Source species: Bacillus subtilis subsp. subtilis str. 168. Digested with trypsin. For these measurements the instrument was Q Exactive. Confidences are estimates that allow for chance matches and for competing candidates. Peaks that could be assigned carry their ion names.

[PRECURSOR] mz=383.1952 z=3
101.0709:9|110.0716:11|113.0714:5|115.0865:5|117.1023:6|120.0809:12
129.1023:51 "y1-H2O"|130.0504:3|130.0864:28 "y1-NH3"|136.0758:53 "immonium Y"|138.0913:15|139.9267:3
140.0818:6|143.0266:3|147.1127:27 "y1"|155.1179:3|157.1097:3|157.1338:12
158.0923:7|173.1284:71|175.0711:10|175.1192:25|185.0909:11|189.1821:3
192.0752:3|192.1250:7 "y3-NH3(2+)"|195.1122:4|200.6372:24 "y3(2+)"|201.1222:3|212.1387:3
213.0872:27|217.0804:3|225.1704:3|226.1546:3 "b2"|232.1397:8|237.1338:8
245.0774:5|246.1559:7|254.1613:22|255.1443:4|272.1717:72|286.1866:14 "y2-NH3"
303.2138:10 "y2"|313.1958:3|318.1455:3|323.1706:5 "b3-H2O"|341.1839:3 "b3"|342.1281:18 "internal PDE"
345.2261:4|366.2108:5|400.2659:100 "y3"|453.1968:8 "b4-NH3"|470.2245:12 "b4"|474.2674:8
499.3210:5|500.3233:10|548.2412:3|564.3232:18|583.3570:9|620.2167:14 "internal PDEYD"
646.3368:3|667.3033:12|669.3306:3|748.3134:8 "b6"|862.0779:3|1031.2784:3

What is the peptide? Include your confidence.
KPDEYDPRK, secure